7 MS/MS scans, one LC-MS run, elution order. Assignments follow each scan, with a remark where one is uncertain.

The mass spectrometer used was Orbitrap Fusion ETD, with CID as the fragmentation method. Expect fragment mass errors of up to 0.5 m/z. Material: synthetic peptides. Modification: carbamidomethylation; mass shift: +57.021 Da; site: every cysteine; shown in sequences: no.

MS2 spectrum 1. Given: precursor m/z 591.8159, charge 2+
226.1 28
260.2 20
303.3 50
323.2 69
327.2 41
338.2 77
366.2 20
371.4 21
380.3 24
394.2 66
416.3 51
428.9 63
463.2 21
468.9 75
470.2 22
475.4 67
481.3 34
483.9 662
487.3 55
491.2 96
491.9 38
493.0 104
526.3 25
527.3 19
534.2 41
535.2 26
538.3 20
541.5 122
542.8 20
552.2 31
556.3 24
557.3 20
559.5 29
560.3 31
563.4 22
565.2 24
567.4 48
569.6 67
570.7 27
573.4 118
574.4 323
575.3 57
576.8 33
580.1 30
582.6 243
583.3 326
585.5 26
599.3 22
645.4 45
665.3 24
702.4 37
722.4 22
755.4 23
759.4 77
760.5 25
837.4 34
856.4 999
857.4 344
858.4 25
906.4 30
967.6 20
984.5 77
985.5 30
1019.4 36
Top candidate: TPQPGGASALQR, probability 99%
Fragment annotation: 856.4 = y9+, 483.9 = y10-H2O++, 857.4 = y9+ 13C, 574.4 = y5+, 582.6 = precursor-H2O++, 541.5 = y11++, 493.0 = y10++, 984.5 = y10+, 759.4 = y8+, 323.2 = y6++, 575.3 = y5+ 13C, 487.3 = y4+, 416.3 = y3+, 303.3 = y2+, 645.4 = y6+, 327.2 = b3+, 702.4 = y7+, 481.3 = b5+, 985.5 = y10+ 13C, 760.5 = y8+ 13C, 556.3 = y5-H2O+, 463.2 = b5-H2O+, 967.6 = y10-NH3+, 538.3 = b6+

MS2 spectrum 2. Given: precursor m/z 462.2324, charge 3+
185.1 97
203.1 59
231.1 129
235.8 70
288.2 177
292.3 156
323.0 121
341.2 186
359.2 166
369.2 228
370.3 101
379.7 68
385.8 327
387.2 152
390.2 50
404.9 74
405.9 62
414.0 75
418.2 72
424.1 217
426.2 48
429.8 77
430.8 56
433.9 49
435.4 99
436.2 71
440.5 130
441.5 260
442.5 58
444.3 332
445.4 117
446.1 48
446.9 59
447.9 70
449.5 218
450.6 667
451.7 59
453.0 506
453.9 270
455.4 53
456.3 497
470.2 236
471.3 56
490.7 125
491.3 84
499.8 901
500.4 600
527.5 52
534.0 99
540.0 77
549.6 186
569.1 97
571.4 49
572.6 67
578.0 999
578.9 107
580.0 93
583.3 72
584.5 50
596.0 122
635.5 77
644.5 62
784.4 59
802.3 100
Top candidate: DDGVTAKDLTGHR, probability 99%
Fragment annotation: 578.0 = y11++, 499.8 = y9++, 456.3 = precursor-H2O+++, 385.8 = y11+++, 470.2 = y4+, 369.2 = y3+, 449.5 = y8++ or b9-H2O++, 424.1 = y12+++, 549.6 = y10++, 288.2 = b3+, 359.2 = a4+, 292.3 = y5++, 387.2 = b4+, 231.1 = b2+, 802.3 = b8+, 635.5 = y12++, 414.0 = y7++, 583.3 = y5+, 203.1 = a2+, 784.4 = b8-H2O+, 471.3 = y4+ 13C

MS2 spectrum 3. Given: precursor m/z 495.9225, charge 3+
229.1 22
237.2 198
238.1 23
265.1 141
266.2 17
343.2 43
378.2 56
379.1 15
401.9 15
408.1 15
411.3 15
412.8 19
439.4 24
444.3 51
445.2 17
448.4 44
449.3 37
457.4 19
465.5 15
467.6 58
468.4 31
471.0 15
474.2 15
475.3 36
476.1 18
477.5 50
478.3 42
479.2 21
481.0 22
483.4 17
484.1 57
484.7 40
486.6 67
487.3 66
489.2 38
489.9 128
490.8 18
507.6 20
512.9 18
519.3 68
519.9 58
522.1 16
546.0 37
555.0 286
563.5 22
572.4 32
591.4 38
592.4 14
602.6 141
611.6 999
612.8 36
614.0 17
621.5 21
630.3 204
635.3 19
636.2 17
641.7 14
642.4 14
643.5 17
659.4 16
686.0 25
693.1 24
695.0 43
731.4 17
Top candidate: TYLASCKAFTPAR, probability 99%
Fragment annotation: 611.6 = y11++, 555.0 = y10++, 237.2 = a2+, 265.1 = b2+, 602.6 = y11-H2O++, 489.9 = precursor-H2O+++, 378.2 = b3+, 444.3 = y4+, 448.4 = b8++, 343.2 = y3+, 591.4 = y5+, 572.4 = b10++, 229.1 = y2-NH3+, 445.2 = y4+ 13C, 379.1 = b3+ 13C, 592.4 = y5+ 13C

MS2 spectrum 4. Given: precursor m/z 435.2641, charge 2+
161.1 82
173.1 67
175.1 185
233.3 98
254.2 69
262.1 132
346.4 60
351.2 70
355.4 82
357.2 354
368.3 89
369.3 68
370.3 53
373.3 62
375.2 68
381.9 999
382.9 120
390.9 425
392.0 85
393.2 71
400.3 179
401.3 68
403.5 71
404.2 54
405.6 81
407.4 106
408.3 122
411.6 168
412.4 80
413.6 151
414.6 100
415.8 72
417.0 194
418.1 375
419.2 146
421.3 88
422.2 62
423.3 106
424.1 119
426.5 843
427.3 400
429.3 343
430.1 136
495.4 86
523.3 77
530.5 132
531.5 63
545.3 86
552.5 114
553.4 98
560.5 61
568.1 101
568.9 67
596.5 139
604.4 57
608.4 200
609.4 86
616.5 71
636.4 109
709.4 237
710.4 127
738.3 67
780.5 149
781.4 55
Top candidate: RPQLLTAA, probability 98%
Fragment annotation: 426.5 = precursor-H2O++, 390.9 = b7++, 709.4 = b6+, 608.4 = b5+, 780.5 = b7+, 262.1 = y3+, 710.4 = b6+ 13C, 495.4 = b4+, 609.4 = b5+ 13C, 161.1 = y2+, 616.5 = y6+, 254.2 = b2+, 375.2 = y4+, 781.4 = b7+ 13C

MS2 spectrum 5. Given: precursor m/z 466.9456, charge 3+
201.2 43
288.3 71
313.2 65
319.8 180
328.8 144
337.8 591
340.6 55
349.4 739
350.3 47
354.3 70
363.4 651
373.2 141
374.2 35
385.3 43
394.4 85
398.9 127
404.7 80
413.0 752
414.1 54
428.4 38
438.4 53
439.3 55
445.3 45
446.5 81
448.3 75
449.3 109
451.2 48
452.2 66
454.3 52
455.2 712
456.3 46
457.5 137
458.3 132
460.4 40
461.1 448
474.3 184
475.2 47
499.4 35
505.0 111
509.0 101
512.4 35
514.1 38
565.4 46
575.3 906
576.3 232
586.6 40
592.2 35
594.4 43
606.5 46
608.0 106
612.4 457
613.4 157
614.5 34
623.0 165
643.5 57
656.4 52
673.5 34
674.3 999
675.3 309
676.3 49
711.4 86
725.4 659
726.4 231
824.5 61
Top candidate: IAKADLIVTTPEK, probability 99%
Fragment annotation: 674.3 = y6+, 575.3 = y5+, 413.0 = b8++, 725.4 = b7+, 363.4 = b7++, 337.8 = y6++, 612.4 = b6+, 461.1 = precursor-H2O+++, 675.3 = y6+ 13C, 576.3 = y5+ 13C, 726.4 = b7+ 13C, 474.3 = y4+, 613.4 = b6+ 13C, 328.8 = y6-H2O++, 373.2 = y3+, 505.0 = b10-H2O++, 608.0 = y11++, 394.4 = y7++, 313.2 = b3+, 824.5 = b8+, 643.5 = y12++, 656.4 = y6-H2O+, 475.2 = y4+ 13C, 594.4 = b6-H2O+, 374.2 = y3+ 13C

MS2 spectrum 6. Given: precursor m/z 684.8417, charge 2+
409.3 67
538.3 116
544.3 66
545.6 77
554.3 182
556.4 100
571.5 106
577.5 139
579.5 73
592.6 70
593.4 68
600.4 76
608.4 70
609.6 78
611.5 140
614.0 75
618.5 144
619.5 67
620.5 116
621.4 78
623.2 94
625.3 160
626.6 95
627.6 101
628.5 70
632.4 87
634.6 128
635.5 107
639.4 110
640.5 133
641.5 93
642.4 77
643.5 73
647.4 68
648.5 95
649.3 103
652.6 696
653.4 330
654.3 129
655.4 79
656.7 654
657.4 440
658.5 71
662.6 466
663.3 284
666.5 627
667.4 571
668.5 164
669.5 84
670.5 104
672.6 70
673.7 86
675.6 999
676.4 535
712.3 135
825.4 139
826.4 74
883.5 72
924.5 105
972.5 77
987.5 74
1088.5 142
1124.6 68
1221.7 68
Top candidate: LTMVVLSSEKM(+15.99)D, probability 99%
Fragment annotation: 675.6 = precursor-H2O++, 625.3 = y5+, 618.5 = b11++, 1088.5 = b10+, 825.4 = y7+, 712.3 = y6+, 538.3 = y4+, 639.4 = b6-H2O+, 924.5 = y8+, 826.4 = y7+ 13C, 544.3 = b5+

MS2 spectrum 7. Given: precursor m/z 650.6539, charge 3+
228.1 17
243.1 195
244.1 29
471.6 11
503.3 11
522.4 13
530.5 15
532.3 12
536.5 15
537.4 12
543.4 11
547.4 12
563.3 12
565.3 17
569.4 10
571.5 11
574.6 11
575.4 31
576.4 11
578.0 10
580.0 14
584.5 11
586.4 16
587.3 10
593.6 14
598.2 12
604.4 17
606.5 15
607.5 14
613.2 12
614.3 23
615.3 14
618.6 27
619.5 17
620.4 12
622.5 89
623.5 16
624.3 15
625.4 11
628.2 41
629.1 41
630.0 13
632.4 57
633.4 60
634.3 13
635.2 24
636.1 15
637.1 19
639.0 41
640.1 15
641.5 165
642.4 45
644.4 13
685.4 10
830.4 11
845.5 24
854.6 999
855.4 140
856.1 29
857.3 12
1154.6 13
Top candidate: DTHEASFLSALYMHAKK as its M+1 isotope, probability 25%
Fragment annotation: 641.5 = b6+, 642.4 = b6+ 13C, 614.3 = y5+